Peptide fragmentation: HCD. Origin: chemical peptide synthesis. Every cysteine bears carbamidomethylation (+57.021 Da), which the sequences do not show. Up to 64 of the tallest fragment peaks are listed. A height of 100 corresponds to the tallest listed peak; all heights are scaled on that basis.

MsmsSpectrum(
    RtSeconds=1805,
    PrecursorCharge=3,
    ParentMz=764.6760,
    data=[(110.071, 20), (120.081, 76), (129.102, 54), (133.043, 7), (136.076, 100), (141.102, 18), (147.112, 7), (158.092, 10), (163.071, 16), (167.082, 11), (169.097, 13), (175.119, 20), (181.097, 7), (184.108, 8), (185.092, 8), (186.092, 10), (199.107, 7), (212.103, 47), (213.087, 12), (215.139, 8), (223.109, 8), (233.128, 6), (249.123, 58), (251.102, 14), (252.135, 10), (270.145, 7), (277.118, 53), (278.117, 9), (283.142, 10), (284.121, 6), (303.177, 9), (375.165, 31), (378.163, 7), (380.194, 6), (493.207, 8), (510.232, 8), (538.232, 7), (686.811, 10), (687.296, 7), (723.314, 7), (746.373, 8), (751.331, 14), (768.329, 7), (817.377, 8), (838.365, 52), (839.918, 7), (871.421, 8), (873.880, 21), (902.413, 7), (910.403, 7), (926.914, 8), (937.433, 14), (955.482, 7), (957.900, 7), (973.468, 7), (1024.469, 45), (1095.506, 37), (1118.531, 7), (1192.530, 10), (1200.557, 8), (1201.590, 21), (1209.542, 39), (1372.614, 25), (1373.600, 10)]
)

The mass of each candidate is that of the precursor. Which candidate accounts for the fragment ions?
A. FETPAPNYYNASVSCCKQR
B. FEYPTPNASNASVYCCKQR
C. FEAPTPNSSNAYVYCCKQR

Selected: A, FETPAPNYYNASVSCCKQR. Matched fragment ions of the b and y series: 14 for A, 8 for B and 6 for C.

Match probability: 0.99
Peaks accounted for: 175.119 y1, 303.177 y2, 751.331 y5, 838.365 y6, 937.433 y7, 1024.469 y8, 1095.506 y9, 1209.542 y10, 1372.614 y11, 686.811 y11(2+), 768.329 y12(2+), 873.880 y14(2+), 277.118 b2, 378.163 b3, 158.092 y1-NH3, 1192.530 y10-NH3, 902.413 b8-H2O, 249.123 a2, 141.102 int(PA-CO), 169.097 int(PA), 181.097 int(TP-H2O), 184.108 int(PN-CO), 199.107 int(TP), 212.103 int(PN), 252.135 int(TPA-H2O), 270.145 int(TPA), 283.142 int(APN), 375.165 int(PNY), 380.194 int(PAPN), 538.232 int(PNYY), 723.314 int(PNYYNA), 120.081 immonium F, 133.043 immonium C(cam), 136.076 immonium Y